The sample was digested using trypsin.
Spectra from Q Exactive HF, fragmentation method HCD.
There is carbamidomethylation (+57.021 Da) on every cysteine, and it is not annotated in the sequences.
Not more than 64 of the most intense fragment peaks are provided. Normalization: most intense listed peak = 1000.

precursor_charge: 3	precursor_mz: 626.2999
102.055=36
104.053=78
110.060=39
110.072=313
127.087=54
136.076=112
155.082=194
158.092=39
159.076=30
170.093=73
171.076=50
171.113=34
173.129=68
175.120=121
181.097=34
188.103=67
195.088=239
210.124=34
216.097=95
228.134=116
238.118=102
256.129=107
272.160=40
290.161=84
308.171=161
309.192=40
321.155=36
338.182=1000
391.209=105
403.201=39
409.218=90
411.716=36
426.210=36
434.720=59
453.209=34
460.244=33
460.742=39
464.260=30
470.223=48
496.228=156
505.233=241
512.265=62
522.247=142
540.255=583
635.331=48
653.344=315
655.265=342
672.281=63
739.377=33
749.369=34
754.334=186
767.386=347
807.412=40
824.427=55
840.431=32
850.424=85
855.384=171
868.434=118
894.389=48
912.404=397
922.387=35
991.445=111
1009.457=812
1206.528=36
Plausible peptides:
* HGITMLNTPGTVDSDYR (confident, 99%)
Mods: none
Calculated monoisotopic mass: 1875.8785 Da
Error: -0.3 ppm
Bond coverage: 14 of 16
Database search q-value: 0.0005
Explained peaks:
* 104.053 = M immonium
* 110.072 = H immonium
* 127.087 = internal PG-CO
* 136.076 = Y immonium
* 155.082 = internal PG
* 158.092 = y1-NH3+
* 159.076 = internal GT
* 171.113 = internal GI
* 175.120 = y1+
* 188.103 = internal NT-CO
* 195.088 = b2+
* 216.097 = internal NT
* 228.134 = internal LN
* 238.118 = internal TPG-H2O
* 256.129 = internal TPG
* 272.160 = internal GIT
* 290.161 = b3-H2O+
* 308.171 = b3+
* 321.155 = y2-NH3+
* 338.182 = y2+
* 391.209 = b4-H2O+
* 403.201 = internal GITM
* 409.218 = b4+
* 426.210 = b8-NH3++
* 434.720 = b8++
* 453.209 = y3+
* 470.223 = internal PGTVD
* 496.228 = y9-H2O++
* 505.233 = y9++
* 512.265 = a5+
* 522.247 = b5-H2O+
* 540.255 = b5+
* 635.331 = b6-H2O+
* 653.344 = b6+
* 655.265 = y5+
* 749.369 = b7-H2O+
* 754.334 = y6+
* 767.386 = b7+
* 850.424 = b8-H2O+
* 855.384 = y7+
* 868.434 = b8+
* 894.389 = y8-H2O+
* 912.404 = y8+
* 991.445 = y9-H2O+
* 1009.457 = y9+
* 1206.528 = y11-H2O+